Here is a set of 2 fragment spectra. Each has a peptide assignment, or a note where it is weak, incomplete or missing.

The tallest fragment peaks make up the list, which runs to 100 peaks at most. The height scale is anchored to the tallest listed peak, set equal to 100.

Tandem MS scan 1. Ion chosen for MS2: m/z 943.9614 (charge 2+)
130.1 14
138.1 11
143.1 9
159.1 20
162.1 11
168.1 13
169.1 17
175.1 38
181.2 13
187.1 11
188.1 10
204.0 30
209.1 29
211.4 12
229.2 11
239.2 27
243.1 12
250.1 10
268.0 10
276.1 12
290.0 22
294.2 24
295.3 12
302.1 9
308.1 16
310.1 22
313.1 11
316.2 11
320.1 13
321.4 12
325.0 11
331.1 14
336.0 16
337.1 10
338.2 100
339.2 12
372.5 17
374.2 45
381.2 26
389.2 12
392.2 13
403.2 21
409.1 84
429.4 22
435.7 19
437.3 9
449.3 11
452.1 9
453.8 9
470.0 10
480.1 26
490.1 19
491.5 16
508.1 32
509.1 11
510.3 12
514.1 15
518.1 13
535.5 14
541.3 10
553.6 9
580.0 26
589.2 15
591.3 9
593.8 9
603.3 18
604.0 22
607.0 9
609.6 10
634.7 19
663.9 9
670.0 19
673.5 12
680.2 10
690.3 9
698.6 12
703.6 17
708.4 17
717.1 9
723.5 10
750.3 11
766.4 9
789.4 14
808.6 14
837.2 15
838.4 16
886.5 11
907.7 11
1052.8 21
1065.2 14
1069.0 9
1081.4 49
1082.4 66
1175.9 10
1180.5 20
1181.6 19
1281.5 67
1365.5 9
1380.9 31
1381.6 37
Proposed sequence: [+42.0106]-S[+79.9663]AKVKDSVDQGQSFLR (possible, 45%); else LEDFEFSDVETSRRR with an M+1 precursor (unlikely, 5%)
Fragment matches (first sequence):
  175.1 y1
  381.2 a3
  392.2 b3-NH3
  409.1 b3
  490.1 b4-H2O
  508.1 b4
  509.1 b4+i
  690.3 y6-NH3 or y12(2+)
  838.4 b7
  1082.4 b10-H3PO4
  1180.5 b10
  1181.6 b10+i
  1365.5 b12

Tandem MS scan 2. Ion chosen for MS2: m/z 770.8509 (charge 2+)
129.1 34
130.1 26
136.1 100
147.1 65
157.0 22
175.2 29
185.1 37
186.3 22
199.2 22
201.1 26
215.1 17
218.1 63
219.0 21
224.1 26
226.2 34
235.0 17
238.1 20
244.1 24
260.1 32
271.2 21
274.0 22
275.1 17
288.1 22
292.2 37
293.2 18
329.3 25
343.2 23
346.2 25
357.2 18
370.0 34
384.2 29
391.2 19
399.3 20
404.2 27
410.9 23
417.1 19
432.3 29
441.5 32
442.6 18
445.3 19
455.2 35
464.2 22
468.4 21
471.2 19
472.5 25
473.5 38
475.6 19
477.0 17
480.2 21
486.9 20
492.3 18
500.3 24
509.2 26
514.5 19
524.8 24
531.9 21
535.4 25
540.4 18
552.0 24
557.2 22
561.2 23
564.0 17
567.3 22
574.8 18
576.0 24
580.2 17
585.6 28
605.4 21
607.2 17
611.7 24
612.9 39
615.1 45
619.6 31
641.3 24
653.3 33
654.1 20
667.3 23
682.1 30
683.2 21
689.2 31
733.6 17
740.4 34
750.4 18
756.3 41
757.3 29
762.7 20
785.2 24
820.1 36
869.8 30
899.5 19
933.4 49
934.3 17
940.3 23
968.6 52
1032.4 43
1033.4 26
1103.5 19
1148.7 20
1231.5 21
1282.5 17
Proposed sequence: QDVETCLS[+79.9663]IPDIK (likely, 65%); else QDVET[+79.9663]CLSIPDIK (unlikely, 20%)
Positional isomers that this scan does not fully resolve.
Fragment matches (first sequence):
  129.1 y1-H2O
  147.1 y1
  226.2 b2-H2O
  244.1 b2
  260.1 y2
  343.2 b3
  357.2 y3-H2O
  535.4 y9(2+)
  968.6 y8

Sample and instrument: Taxon: Mus musculus. Mass spectrometer used: Orbitrap Fusion Lumos. Fragment tolerance: 0.5 m/z.